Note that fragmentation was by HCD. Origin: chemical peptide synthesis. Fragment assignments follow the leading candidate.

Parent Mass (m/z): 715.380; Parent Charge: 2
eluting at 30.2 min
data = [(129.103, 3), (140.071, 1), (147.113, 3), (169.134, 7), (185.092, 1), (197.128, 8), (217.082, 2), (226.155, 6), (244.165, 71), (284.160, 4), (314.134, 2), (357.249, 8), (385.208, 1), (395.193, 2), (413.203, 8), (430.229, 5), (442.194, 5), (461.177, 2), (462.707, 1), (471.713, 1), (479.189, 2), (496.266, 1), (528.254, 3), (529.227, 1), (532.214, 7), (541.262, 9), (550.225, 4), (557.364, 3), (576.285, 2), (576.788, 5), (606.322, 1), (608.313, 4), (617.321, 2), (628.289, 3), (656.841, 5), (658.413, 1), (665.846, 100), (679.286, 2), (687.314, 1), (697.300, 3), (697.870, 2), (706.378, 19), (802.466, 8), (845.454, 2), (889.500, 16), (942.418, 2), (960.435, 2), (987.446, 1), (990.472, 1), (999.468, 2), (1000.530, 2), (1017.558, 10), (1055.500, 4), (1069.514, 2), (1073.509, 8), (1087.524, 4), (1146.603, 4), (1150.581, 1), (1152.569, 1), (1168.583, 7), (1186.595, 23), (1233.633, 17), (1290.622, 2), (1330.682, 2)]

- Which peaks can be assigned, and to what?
  665.846: y13++
244.165: y2+
1186.595: b12+
706.378: precursor-H2O++
1233.633: y12+
889.500: y9+
1017.558: y10+
541.262: b5+
197.128: b2+
802.466: y8+
1073.509: b11+
357.249: y3+
413.203: b4+
169.134: a2+
1168.583: b12-H2O+
226.155: y2-H2O+
442.194: internal-PSEQ
656.841: y13-H2O++
284.160: b3+
1146.603: y11+
608.313: y12-H2O++
1055.500: b11-H2O+
147.113: y1+
628.289: b6+
557.364: y5+
129.103: y1-H2O+
217.082: internal-SE
960.435: b10+
314.134: internal-PSE
617.321: y12++
395.193: b4-H2O+
942.418: b10-H2O+
1330.682: y13+
1000.530: y10-NH3+
185.092: internal-PS
658.413: y6+
529.227: internal-PSEQS
385.208: a4+

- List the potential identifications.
  VPSEQSSGTSLLPK (near certain, 99%)